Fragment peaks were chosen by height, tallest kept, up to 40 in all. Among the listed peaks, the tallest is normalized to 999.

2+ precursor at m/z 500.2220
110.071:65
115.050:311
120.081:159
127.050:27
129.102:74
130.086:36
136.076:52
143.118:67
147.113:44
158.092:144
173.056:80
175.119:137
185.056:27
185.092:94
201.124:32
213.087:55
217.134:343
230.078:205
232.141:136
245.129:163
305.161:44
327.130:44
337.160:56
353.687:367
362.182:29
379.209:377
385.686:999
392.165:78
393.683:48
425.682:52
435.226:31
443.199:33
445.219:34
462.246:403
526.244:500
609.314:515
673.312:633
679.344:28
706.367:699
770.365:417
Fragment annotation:
115.050 → b_2
120.081 → immonium F
158.092 → y_1-NH3
173.056 → GD internal
175.119 → y_1
185.092 → DP-CO internal
213.087 → DP internal
217.134 → PF-CO internal
230.078 → b_3
232.141 → y_2
245.129 → PF internal
305.161 → y_5-CH4SO^2+
327.130 → b_4
337.160 → y_5^2+
353.687 → y_6-CH4SO^2+
362.182 → y_3-NH3
379.209 → y_3
385.686 → y_6^2+
392.165 → PFM[+15.9949] internal
443.199 → y_7^2+
462.246 → y_4-CH4SO
526.244 → y_4
609.314 → y_5-CH4SO
673.312 → y_5
706.367 → y_6-CH4SO
770.365 → y_6
ID: GGDPFM[+15.9949]FGR - confident
Modifications: oxidation on M6
Elemental formula: C44H62N12O13S
Calculated mass: 998.4280 Da
From protein: uroporphyrinogen-III C-methyltransferase (cobA, A0A857DLD4)
Residues: 92-100
Measured neutral mass: 998.429 Da

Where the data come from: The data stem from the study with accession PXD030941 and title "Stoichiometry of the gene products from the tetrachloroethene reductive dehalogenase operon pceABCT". The sample was obtained from Dehalobacter restrictus. Digestion enzyme: trypsin. Fragment spectra were generated by HCD and measured on Orbitrap Exploris 480.